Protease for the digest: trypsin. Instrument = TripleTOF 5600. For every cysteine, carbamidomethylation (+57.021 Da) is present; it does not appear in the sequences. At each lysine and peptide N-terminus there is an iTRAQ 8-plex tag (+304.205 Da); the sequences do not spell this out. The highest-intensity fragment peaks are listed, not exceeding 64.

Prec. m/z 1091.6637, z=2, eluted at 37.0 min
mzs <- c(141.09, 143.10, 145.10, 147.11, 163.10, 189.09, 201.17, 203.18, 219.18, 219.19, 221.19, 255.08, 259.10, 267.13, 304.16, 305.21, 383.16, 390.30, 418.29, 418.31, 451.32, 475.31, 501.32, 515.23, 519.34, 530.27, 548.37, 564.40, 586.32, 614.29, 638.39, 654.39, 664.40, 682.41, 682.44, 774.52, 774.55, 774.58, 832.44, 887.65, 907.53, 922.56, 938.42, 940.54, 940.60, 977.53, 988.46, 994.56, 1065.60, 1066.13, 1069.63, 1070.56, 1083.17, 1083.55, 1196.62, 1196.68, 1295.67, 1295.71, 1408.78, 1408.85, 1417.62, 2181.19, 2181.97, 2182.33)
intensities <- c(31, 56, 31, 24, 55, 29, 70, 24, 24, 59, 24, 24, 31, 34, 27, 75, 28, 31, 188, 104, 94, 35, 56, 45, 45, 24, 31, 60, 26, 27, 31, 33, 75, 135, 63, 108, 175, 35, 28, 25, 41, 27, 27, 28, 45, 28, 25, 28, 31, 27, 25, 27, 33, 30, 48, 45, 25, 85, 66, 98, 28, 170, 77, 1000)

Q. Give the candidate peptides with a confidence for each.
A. ITYPQSSDVIPLLK
Confidence in the match: confident

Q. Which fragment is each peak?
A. {"y1": 451.32, "y2": 564.40, "y4": 774.55, "y9^2": 638.39, "b2": 519.34, "b3": 682.41, "b5": 907.53, "b6": 994.56, "b8": 1196.62, "b9": 1295.67, "b10": 1408.78, "b2-H2O": 501.32, "b3-H2O": 664.40, "b6-NH3": 977.53, "a1": 390.30}

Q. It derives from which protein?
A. SMC hinge domain-containing protein (Ahy_A07g031603, A0A445C4G7), residues 573 to 586.

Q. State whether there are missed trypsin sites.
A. None.

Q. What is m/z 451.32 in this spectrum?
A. The peak at m/z 451.32 is y1: the last residue (K), charge 1+.

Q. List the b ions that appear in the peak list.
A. b2, b3, b5, b6, b8, b9 and b10.